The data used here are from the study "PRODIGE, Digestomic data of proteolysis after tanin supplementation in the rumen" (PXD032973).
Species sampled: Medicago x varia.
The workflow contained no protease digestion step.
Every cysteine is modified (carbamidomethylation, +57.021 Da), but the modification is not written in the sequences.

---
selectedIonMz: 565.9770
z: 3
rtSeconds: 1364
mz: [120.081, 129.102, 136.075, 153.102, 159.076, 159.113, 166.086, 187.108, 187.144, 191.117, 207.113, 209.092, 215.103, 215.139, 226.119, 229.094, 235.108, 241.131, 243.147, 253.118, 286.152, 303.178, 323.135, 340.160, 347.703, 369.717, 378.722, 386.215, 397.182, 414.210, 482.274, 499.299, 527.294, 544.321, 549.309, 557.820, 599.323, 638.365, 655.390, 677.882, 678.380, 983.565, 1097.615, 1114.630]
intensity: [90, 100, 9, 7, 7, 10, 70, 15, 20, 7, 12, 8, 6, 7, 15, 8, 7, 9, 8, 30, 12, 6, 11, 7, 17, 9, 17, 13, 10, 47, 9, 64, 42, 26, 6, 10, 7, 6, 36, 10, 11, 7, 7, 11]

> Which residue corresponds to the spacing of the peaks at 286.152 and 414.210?
Peak-to-peak difference 128.058; matches glutamine (Q), residue mass 128.059.

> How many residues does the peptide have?
The peptide is 14 residues long.

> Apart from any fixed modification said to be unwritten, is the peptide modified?
No.

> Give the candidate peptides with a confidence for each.
REQIKTLNNKFASF
Probability: 99%

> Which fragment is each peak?
* 120.081 = imm. F
* 159.076 = int. AS
* 166.086 = y1
* 187.144 = int. TL-28
* 215.139 = int. TL
* 229.094 = int. NN
* 235.108 = y2-18
* 243.147 = int. NK
* 253.118 = y2
* 286.152 = b2
* 369.717 = b6-18^2
* 378.722 = b6^2
* 386.215 = a3
* 397.182 = b3-17
* 414.210 = b3
* 499.299 = a4
* 527.294 = b4
* 549.309 = b9^2
* 599.323 = y5
* 638.365 = b5-17
* 655.390 = b5
* 677.882 = b11-18^2
* 678.380 = b11-17^2
* 983.565 = b8
* 1097.615 = b9

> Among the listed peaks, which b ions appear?
b2, b3, b4, b5, b6, b8 and b9.